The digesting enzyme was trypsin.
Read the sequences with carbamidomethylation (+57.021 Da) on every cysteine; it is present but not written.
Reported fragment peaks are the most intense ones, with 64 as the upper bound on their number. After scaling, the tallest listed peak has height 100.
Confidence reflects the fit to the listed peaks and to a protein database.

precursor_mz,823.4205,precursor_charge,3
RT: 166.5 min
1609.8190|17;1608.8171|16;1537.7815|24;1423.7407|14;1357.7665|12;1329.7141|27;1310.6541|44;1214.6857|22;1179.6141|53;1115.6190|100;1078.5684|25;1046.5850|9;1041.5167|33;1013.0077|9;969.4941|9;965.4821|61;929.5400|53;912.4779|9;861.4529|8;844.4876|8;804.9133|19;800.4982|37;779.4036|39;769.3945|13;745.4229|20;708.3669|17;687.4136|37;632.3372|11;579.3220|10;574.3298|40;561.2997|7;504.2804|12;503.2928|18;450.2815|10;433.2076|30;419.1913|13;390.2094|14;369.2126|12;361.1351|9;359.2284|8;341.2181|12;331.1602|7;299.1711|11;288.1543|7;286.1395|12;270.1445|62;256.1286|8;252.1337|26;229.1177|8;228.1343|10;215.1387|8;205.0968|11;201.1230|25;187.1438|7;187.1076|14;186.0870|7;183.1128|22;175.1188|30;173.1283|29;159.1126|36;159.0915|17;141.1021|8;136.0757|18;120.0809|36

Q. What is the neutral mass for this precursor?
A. (m/z − 1.00728) × 3 = 2467.240 Da.

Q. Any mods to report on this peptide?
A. No.

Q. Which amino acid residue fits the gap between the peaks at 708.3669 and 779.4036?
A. The difference is 71.0367, which corresponds to alanine (A), residue mass 71.0371.

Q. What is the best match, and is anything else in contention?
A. LSSVGSDTLANLMTLWAEEFKR
Assignment confidence: 0.99
Alternative assignments: n/a

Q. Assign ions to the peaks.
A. 175.1188 = y1; 450.2815 = y3; 579.3220 = y4; 708.3669 = y5; 779.4036 = y6; 390.2094 = y6^2; 965.4821 = y7; 1078.5684 = y8; 1179.6141 = y9; 1310.6541 = y10; 1423.7407 = y11; 1537.7815 = y12; 769.3945 = y12^2; 1608.8171 = y13; 804.9133 = y13^2; 861.4529 = y14^2; 969.4941 = y16^2; 1013.0077 = y17^2; 1041.5167 = y18^2; 201.1230 = b2; 288.1543 = b3; 183.1128 = b2-H2O; 270.1445 = b3-H2O; 369.2126 = b4-H2O; 173.1283 = a2; 159.1126 = int. SV-CO; 186.0870 = int. AN; 187.1076 = int. SV; 187.1438 = int. TL-CO; 215.1387 = int. TL; 228.1343 = int. NL; 299.1711 = int. LAN; 331.1602 = int. SSVG; 361.1351 = int. GSDT; 120.0809 = Imm-F; 159.0915 = Imm-W; 1609.8190 = y13 M+1

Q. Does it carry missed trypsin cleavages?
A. 1 missed: after K21.